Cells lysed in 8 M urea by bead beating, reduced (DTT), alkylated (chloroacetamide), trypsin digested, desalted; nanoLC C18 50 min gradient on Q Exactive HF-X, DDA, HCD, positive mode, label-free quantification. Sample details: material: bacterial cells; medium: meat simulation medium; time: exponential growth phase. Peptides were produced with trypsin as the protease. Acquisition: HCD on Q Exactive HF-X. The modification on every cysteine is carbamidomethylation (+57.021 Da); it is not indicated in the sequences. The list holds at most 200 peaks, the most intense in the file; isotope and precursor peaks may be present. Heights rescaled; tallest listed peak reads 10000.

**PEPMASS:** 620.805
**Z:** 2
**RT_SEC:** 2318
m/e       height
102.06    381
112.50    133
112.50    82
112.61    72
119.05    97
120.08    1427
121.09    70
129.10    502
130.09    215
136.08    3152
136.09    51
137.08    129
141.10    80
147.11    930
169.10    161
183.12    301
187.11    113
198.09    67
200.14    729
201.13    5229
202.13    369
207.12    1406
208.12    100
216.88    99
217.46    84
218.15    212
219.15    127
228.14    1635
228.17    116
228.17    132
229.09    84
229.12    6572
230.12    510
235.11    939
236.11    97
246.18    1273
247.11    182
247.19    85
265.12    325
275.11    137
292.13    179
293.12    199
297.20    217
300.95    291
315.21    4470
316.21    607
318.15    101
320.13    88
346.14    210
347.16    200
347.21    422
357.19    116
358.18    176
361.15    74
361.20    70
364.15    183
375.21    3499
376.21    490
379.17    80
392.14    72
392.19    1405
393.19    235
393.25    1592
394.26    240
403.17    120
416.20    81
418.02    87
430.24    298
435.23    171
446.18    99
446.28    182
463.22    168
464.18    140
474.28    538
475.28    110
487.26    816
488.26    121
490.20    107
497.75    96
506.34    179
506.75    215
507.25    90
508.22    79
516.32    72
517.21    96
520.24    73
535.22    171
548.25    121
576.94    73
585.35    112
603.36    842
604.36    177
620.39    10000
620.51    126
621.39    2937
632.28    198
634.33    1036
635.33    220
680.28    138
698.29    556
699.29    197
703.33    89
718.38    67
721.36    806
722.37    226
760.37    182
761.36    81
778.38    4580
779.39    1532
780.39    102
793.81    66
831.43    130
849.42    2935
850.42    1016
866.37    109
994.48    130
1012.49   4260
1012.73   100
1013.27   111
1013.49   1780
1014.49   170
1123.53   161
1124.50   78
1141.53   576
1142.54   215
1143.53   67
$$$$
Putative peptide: VEYAGSFGDPAK 99%
Modifications: none
Molecular formula: C56H81N13O19
Matched intensity: 64%
Backbone bonds with an ion: 11 of 11
Protein match: BMP family protein (RAK27_06530, A0AAW9JUP6)
Residues: 203-214
Residues whose order the peaks leave open: none
Fragment annotation: 102.06 (immonium E) | 120.08 (immonium F) | 121.09 (immonium F M+1) | 129.10 (y1-H2O) | 130.09 (y1-NH3) | 136.08 (immonium Y) | 137.08 (immonium Y M+1) | 141.10 (internal PA-CO) | 147.11 (y1) | 169.10 (internal PA) | 200.14 (y2-H2O) | 201.13 (a2) | 202.13 (a2 M+1) | 207.12 (internal YA-CO) | 208.12 (internal YA-CO M+1) | 218.15 (y2) | 229.12 (b2) | 230.12 (b2 M+1) | 235.11 (internal YA) | 236.11 (internal YA M+1) | 265.12 (internal EY-CO) | 275.11 (internal EY-H2O) | 292.13 (internal YAG) | 293.12 (internal EY) | 297.20 (y3-H2O) | 315.21 (y3) | 316.21 (y3 M+1) | 320.13 (internal FGD) | 346.14 (internal EYA-H2O) | 364.15 (internal EYA) | 379.17 (internal YAGS) | 392.19 (b3) | 393.19 (b3 M+1) | 430.24 (y4) | 435.23 (a4) | 463.22 (b4) | 487.26 (y5) | 488.26 (y5 M+1) | 497.75 (y10-H2O++) | 506.75 (y10++) | 507.25 (y10++ M+1) | 520.24 (b5) | 634.33 (y6) | 635.33 (y6 M+1) | 721.36 (y7) | 722.37 (y7 M+1) | 760.37 (y8-H2O) | 761.36 (y8-NH3) | 778.38 (y8) | 779.39 (y8 M+1) | 780.39 (y8 M+2) | 849.42 (y9) | 850.42 (y9 M+1) | 994.48 (y10-H2O) | 1012.49 (y10) | 1013.49 (y10 M+1) | 1014.49 (y10 M+2) | 1124.50 (y11-NH3) | 1141.53 (y11) | 1142.54 (y11 M+1)